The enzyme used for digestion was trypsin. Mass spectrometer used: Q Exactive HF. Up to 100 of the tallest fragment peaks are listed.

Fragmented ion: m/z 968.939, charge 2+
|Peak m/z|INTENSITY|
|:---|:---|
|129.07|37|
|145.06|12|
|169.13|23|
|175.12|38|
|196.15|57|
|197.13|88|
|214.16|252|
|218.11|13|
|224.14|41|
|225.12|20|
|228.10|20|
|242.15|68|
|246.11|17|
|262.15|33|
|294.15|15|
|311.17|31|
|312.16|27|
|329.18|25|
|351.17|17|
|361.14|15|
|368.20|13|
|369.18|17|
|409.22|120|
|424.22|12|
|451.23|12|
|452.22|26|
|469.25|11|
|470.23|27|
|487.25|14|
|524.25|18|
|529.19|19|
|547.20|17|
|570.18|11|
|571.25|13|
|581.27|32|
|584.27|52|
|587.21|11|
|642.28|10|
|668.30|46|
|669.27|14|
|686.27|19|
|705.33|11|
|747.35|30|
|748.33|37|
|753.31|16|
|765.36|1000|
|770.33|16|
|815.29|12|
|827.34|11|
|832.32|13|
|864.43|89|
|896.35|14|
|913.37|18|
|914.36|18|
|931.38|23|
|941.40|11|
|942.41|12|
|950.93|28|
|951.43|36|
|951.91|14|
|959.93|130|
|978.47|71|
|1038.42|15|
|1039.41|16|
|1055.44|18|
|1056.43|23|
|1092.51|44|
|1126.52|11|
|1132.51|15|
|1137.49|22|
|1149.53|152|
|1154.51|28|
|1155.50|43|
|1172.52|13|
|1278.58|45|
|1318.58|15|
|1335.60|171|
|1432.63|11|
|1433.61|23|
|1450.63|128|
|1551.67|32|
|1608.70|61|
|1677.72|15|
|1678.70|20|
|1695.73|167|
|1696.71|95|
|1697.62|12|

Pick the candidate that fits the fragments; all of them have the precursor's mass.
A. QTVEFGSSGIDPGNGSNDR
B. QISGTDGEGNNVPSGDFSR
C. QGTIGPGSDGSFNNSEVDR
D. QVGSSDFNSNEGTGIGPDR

(B)

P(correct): 0.99
Fragment assignments:
145.06  int SG
169.13  int VP-CO
175.12  y1
197.13  int VP
214.16  a2
224.14  b2-H2O
225.12  b2-NH3
228.10  int SGT-H2O
242.15  b2
246.11  int SGT
262.15  y2
311.17  b3-H2O
312.16  b3-NH3
329.18  b3
361.14  int SGTD
368.20  b4-H2O
369.18  b4-NH3
409.22  y3
469.25  b5-H2O
470.23  b5-NH3
487.25  b5
524.25  y4
581.27  y5
584.27  b6-H2O
642.28  b7-NH3
668.30  y6
747.35  y7-H2O
748.33  y7-NH3
765.36  y7
770.33  b8-H2O
864.43  y8
941.40  b10-H2O
959.93  precursor-H2O(2+)
978.47  y9
1055.44  b11-H2O
1056.43  b11-NH3
1092.51  y10
1132.51  y11-NH3
1149.53  y11
1154.51  b12-H2O
1155.50  b12-NH3
1172.52  b12
1278.58  y12
1318.58  y13-NH3
1335.60  y13
1433.61  y14-NH3
1450.63  y14
1551.67  y15
1608.70  y16
1677.72  y17-H2O
1678.70  y17-NH3
1695.73  y17